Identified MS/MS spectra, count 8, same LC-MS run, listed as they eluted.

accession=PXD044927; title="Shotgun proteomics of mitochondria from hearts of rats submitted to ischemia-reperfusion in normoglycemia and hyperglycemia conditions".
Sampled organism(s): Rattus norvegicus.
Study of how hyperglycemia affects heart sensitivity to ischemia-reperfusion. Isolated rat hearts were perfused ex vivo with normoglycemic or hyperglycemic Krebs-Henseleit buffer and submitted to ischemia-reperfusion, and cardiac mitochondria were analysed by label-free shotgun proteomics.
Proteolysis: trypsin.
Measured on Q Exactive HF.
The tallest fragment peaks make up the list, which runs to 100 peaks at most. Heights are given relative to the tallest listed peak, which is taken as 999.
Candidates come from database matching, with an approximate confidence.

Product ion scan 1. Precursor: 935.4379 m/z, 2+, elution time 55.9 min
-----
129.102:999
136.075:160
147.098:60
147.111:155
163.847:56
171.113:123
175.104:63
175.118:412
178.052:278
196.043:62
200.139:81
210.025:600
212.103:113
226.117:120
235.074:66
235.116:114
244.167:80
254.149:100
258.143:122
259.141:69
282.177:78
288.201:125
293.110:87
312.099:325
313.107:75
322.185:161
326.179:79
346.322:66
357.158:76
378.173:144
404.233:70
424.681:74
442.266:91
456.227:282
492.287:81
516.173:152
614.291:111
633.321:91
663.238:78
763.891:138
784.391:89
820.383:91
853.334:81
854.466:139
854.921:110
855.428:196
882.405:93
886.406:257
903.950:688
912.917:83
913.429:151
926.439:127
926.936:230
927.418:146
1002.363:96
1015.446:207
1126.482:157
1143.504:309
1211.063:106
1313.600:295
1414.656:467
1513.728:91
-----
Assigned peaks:
175.118 → y1
322.185 → y2
886.406 → y7
1015.446 → y8
1143.504 → y9
1313.600 → y11
1414.656 → y12
1513.728 → y13
357.158 → b2
456.227 → b3
614.291 → b5
855.428 → b7
1126.482 → y9-NH3
926.439 → precursor-H2O^2+
926.936 → precursor-NH3^2+
258.143 → int VTG
136.075 → imm. Y
Top candidate: C[Nethylmaleimide]KVTGLQEGNTYEFR (confidence 90%)
PTMs: N-ethylmaleimide on C1 | Elemental formula: C81H124N22O27S | Calculated mass: 1868.8727 Da | Observed mass: 1868.861 Da | Residues whose order the peaks leave open: C1-K2, G9-E13

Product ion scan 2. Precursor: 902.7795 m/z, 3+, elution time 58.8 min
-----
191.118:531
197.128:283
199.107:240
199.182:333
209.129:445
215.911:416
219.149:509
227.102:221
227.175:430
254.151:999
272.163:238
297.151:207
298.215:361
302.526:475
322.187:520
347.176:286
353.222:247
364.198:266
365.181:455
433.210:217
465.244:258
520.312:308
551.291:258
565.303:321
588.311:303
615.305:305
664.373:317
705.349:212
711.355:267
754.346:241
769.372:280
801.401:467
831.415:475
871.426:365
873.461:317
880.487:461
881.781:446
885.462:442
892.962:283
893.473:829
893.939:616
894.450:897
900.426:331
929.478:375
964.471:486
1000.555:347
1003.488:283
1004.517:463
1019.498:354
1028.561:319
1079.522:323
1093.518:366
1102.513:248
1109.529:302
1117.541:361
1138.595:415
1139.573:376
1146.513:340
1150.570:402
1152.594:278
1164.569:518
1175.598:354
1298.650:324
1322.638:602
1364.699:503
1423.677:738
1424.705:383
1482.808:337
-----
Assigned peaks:
551.291 → y4
664.373 → y5
893.473 → y7
1150.570 → y9
929.478 → b9
465.244 → b9^2+
1028.561 → b10
1175.598 → b11
588.311 → b11^2+
705.349 → b13^2+
1004.517 → y8-NH3
1146.513 → y20-NH3^2+
1000.555 → a10
Top candidate: KRLEGGSSNVFSM[Oxidation]FEQTQIQEFK (confidence 90%)
PTMs: oxidation on M13 | Elemental formula: C118H184N32O39S | Calculated mass: 2705.3119 Da | Observed mass: 2705.317 Da | Residues whose order the peaks leave open: K1-N9, S12-M13, E15-Q16, T17-Q18, Q20-K23

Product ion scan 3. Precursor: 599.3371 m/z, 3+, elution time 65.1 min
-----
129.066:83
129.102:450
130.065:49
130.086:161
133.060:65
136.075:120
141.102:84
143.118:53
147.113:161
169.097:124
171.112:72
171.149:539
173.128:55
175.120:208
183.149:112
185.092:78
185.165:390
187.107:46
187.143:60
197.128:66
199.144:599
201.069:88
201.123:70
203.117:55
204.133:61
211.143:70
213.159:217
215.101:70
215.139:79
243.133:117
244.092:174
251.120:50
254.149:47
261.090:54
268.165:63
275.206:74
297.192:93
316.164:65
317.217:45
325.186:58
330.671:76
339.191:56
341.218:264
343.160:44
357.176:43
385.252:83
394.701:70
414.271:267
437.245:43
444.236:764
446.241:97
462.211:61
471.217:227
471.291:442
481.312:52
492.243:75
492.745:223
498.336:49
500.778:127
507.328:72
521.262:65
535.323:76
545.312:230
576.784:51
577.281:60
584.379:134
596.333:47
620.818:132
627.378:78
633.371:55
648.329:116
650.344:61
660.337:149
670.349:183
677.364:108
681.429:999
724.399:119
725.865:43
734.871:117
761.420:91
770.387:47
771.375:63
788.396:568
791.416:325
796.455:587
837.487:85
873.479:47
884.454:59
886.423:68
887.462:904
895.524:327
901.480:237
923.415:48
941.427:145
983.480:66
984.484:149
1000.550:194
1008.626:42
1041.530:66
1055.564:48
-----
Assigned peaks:
147.113 → y1
317.217 → y3
414.271 → y4
471.291 → y5
584.379 → y6
681.429 → y7
341.218 → y7^2+
796.455 → y8
895.524 → y9
446.241 → b4
545.312 → b5
660.337 → b6
330.671 → b6^2+
788.396 → b7
394.701 → b7^2+
901.480 → b8
1000.550 → b9
500.778 → b9^2+
129.102 → y1-H2O
130.086 → y1-NH3
481.312 → b5-CH4SO
724.399 → b7-CH4SO
770.387 → b7-H2O
771.375 → b7-NH3
837.487 → b8-CH4SO
884.454 → b8-NH3
873.479 → a8
268.165 → int PLG
325.186 → int LGPG
343.160 → int VDQ
357.176 → int DQL
535.323 → int PLGPGI
Top candidate: KM[Oxidation]GLVDQLVDPLGPGIK (confidence 99%)
PTMs: oxidation on M2 | Elemental formula: C80H138N20O24S | Calculated mass: 1794.9914 Da | Source protein: Trifunctional enzyme subunit alpha, mitochondrial (Hadha, Q64428) | Observed mass: 1794.989 Da | Residues whose order the peaks leave open: K1-L4, G15-I16

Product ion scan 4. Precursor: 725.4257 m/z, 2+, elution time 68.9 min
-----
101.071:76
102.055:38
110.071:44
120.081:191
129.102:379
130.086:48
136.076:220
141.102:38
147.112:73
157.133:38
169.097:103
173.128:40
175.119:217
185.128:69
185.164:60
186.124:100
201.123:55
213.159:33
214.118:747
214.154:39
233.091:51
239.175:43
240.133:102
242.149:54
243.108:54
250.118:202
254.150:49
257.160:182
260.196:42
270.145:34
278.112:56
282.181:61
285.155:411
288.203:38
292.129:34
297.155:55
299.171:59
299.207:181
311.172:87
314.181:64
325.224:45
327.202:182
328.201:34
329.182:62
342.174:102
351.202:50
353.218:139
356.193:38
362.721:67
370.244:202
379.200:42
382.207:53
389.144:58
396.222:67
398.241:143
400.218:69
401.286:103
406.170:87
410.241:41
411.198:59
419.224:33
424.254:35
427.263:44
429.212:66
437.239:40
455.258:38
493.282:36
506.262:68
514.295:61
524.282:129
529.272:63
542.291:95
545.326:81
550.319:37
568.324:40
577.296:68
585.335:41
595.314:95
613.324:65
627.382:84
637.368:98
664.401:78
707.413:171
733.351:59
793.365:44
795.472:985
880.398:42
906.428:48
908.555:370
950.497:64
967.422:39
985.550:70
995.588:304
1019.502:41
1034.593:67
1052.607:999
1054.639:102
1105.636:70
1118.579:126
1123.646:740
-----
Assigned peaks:
175.119 → y1
288.203 → y2
401.286 → y3
627.382 → y5
795.472 → y7
908.555 → y8
995.588 → y9
1052.607 → y10
1123.646 → y11
214.118 → b3
327.202 → b4
398.241 → b5
455.258 → b6
542.291 → b7
707.413 → y6-NH3
1034.593 → y10-H2O
1105.636 → y11-H2O
524.282 → b7-H2O
637.368 → b8-H2O
186.124 → a3
299.207 → a4
370.244 → a5
427.263 → a6
514.295 → a7
141.102 → int AP-CO
157.133 → int IA-CO
169.097 → int AP
173.128 → int SL-CO
185.128 → int IA
185.164 → int VI-CO
201.123 → int SL
213.159 → int VI
242.149 → int IAG
282.181 → int LAP
329.182 → int IAGS
437.239 → int PPEL
550.319 → int PPELI
102.055 → imm. E
Top candidate: GGVIAGSLAPPELIR (confidence 99%)
PTMs: none | Elemental formula: C65H112N18O19 | Calculated mass: 1448.8351 Da | Source protein: Medium-chain acyl-CoA ligase ACSF2, mitochondrial (Acsf2, Q499N5) | Observed mass: 1448.837 Da | Residues whose order the peaks leave open: G1-V3, A9-P10, P11-E12
Likely co-fragmented peptide: QNYVDLVSSLSSSSEASSQGK (3+, m/z 725.01): y1 147.112, b2 243.108, b3 406.170, y4 419.224, y6 577.296, b6 733.351, y8 793.365, y9 880.398

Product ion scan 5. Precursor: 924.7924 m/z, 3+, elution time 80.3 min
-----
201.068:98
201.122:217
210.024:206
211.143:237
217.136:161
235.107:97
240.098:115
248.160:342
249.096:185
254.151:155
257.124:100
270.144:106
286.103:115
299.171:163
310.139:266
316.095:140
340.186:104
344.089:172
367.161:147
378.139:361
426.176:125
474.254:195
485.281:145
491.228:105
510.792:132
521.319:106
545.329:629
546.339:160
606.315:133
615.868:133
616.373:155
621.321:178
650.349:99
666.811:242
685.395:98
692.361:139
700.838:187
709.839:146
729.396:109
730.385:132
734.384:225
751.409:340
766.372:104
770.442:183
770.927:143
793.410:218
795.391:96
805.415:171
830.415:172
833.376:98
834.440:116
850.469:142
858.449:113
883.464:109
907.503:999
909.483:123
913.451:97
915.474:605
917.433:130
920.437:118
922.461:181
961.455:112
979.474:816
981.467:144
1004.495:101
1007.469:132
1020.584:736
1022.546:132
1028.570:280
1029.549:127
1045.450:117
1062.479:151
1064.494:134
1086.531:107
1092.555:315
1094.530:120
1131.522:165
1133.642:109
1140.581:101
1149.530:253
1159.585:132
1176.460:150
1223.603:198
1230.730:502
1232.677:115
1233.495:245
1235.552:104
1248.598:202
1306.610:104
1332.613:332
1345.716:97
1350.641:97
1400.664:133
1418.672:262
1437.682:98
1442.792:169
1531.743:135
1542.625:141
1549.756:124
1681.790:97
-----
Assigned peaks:
248.160 → y2
545.329 → y5
692.361 → y6
793.410 → y7
922.461 → y8
979.474 → y9
1092.555 → y10
1223.603 → y11
299.171 → b3
834.440 → b8
1149.530 → b10
1248.598 → b11
1549.756 → b14
858.449 → y8-CH4SO
915.474 → y9-CH4SO
961.455 → y9-H2O
1131.522 → b10-H2O
1332.613 → b12-NH3
666.811 → b12-NH3^2+
1418.672 → b13-H2O
709.839 → b13-H2O^2+
1531.743 → b14-H2O
766.372 → b14-H2O^2+
917.433 → b17-NH3^2+
981.467 → b18-H2O^2+
Top candidate: GLQVVEHAC[Nethylmaleimide]SVTSLMLGETM[Oxidation]PSITK (confidence 99%)
PTMs: N-ethylmaleimide on C9 and oxidation on M20 | Elemental formula: C118H198N30O40S3 | Calculated mass: 2771.3544 Da | Source protein: Methylmalonate-semialdehyde/malonate-semialdehyde dehydrogenase [acylating], mitochondrial (Aldh6a1, Q02253) | Observed mass: 2771.355 Da | Residues whose order the peaks leave open: G1-Q3, V4-A8, C9-S10, T12-L14, P21-I23, T24-K25

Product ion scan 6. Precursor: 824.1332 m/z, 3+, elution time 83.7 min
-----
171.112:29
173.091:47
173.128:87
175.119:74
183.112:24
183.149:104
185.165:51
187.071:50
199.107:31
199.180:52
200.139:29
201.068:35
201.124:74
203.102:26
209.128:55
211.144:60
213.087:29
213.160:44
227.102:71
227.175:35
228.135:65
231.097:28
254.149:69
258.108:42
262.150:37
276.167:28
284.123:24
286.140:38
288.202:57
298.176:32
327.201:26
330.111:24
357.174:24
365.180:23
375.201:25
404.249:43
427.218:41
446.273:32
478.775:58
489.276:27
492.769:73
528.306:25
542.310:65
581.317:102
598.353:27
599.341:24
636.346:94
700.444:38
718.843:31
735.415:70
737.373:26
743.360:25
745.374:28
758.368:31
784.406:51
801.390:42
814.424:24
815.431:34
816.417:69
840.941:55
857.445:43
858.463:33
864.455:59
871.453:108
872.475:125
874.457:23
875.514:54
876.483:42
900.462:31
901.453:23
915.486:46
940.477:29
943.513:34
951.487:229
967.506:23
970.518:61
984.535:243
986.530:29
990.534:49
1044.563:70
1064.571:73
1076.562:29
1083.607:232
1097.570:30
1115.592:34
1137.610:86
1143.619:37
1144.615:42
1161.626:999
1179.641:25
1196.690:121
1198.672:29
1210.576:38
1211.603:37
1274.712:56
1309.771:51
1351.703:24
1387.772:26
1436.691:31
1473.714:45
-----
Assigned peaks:
175.119 → y1
262.150 → y2
489.276 → y4
636.346 → y5
735.415 → y6
864.455 → y7
951.487 → y8
1064.571 → y9
1161.626 → y10
581.317 → y10^2+
1274.712 → y11
227.175 → b2
598.353 → b5
814.424 → b7
871.453 → b8
984.535 → b9
492.769 → b9^2+
1083.607 → b10
542.310 → b10^2+
1196.690 → b11
1309.771 → b12
1143.619 → y10-H2O
427.218 → b8-H2O^2+
967.506 → b9-NH3
199.180 → a2
171.112 → int GI
173.128 → int LS-CO
183.112 → int LS-H2O
183.149 → int IP-CO
185.165 → int IV-CO
187.071 → int EG
200.139 → int LN-CO
201.124 → int LS
211.144 → int IP
213.160 → int IV
228.135 → int LN
298.176 → int PLS
375.201 → int VFQ
1144.615 → y10-H2O 13C
Top candidate: LLNKESEGIVLIPLSEVFQVSR (confidence 99%)
PTMs: none | Elemental formula: C112H188N28O34 | Calculated mass: 2469.3843 Da | Observed mass: 2469.378 Da | Residues whose order the peaks leave open: N3-E5, S6-E7, Q19-V20

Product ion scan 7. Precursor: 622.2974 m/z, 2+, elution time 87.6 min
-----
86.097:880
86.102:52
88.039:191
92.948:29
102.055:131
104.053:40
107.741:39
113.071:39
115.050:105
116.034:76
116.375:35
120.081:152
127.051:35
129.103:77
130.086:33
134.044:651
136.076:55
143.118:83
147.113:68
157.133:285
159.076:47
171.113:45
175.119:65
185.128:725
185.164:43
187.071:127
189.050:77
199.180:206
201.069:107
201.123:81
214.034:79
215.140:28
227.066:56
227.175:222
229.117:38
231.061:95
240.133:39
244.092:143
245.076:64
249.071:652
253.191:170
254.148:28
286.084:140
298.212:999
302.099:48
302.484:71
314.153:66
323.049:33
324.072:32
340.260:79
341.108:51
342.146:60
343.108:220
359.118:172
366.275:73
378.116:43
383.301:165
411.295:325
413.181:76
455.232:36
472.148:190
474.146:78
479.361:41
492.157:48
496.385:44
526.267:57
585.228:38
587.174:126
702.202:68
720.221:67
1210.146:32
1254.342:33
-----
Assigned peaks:
134.044 → y1
249.071 → y2
378.116 → y3
492.157 → y5
185.128 → b2
298.212 → b3
411.295 → b4
116.034 → y1-H2O
231.061 → y2-H2O
474.146 → y5-H2O
702.202 → y6-H2O
157.133 → a2
383.301 → a4
115.050 → int GG
159.076 → int GE-CO
187.071 → int GE
199.180 → int LL-CO
227.066 → int ED-H2O
227.175 → int LL
244.092 → int GGE
245.076 → int ED
286.084 → int C[Nethylmaleimide]G
302.099 → int GED
314.153 → int LC[Nethylmaleimide]-CO
340.260 → int LLL
342.146 → int LC[Nethylmaleimide]
343.108 → int C[Nethylmaleimide]GG
359.118 → int GGED
455.232 → int LLC[Nethylmaleimide]
472.148 → int C[Nethylmaleimide]GGE
86.097 → imm. L/I
88.039 → imm. D
102.055 → imm. E
Top candidate: ALLLLC[Nethylmaleimide]GGEDD (confidence 99%)
PTMs: N-ethylmaleimide on C6 | Elemental formula: C53H86N12O20S | Calculated mass: 1242.5802 Da | Source protein: Annexin A5 (Anxa5, P14668) | Observed mass: 1242.580 Da | Residues whose order the peaks leave open: A1-L2, L5-C6

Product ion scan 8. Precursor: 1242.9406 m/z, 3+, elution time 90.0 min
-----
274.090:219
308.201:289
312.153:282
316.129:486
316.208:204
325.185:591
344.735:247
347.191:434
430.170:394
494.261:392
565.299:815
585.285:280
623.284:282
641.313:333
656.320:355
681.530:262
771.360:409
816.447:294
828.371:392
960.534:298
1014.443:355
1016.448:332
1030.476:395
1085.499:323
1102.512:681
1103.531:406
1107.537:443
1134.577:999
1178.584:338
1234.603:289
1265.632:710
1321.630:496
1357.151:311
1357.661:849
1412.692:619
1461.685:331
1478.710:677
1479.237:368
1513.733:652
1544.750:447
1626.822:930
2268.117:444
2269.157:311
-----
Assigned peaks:
347.191 → y3
494.261 → y4
565.299 → y5
1178.584 → y11
1265.632 → y12
1412.692 → y13
1513.733 → y14
1626.822 → y15
2268.117 → y21
1134.577 → y21^2+
1321.630 → y25^2+
1357.151 → y26^2+
1478.710 → y28^2+
316.129 → b2
430.170 → b3
771.360 → b6
828.371 → b7
1014.443 → b8
1085.499 → b9
623.284 → b5-NH3
325.185 → int NPL
585.285 → int PLMGW
656.320 → int PLMGWA
1357.661 → y26^2+ 13C
Top candidate: WENPLMGWASTADPLSNMVLTFSAKEDAVAFAEK (confidence 90%)
PTMs: none | Elemental formula: C168H252N40O52S2 | Calculated mass: 3725.7746 Da | Source protein: NADH dehydrogenase [ubiquinone] iron-sulfur protein 4, mitochondrial (Ndufs4, Q5XIF3) | Observed mass: 3725.800 Da | Residues whose order the peaks leave open: W1-E2, P4-M6, S10-D13, P14-V19, A24-V29, A32-K34